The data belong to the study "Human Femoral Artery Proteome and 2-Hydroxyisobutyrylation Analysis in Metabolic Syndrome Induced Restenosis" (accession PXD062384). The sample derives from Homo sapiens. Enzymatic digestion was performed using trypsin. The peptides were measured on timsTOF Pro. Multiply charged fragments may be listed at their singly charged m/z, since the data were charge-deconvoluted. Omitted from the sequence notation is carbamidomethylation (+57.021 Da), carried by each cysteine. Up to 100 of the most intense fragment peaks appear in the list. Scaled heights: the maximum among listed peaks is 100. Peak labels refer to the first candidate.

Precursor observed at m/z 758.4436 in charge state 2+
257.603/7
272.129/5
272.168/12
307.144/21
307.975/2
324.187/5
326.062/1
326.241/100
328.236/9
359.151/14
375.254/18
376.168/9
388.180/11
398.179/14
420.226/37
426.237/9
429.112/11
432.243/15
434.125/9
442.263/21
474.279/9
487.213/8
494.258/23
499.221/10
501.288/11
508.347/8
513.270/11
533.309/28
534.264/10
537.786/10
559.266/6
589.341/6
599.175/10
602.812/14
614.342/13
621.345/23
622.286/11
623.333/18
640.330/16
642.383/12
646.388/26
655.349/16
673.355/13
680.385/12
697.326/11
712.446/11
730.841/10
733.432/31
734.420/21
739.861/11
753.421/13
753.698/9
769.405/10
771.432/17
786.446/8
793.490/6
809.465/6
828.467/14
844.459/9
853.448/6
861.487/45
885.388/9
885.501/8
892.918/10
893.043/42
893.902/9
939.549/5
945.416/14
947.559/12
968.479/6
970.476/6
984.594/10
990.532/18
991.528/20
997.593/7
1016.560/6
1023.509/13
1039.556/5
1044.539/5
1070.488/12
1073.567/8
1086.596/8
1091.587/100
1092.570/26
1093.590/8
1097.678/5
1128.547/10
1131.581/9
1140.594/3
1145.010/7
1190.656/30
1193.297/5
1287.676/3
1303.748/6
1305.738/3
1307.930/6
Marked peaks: y2 +CK 307.144, y3 +I 420.226, y4 +L 533.309, y5 +L 646.388, y6 +S 733.432, y7 +Q 861.487, y8 +E 990.532, y9 +T 1091.587, y10 +V 1190.656, y11 +L 1303.748, b3 +LVL 326.241, y7-NH3 844.459, y9-H2O 1073.567, y9-NH3^2 537.786, b5-H2O 508.347, y8 13C 991.528
Best hit: LVLVTEQSLLICK
Match probability: 99%
Modifications: only the fixed ones
Chemical formula: C68H122N16O20S
Monoisotopic mass: 1514.8742 Da
Bonds covered: 10 of 12
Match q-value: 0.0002
Protein match: Tumor protein p63-regulated gene 1-like protein (TPRG1L, Q5T0D9)
Location: 109-121
Measured neutral mass: 1514.873 Da
Order not shown by the fragments: L1-V2, C12-K13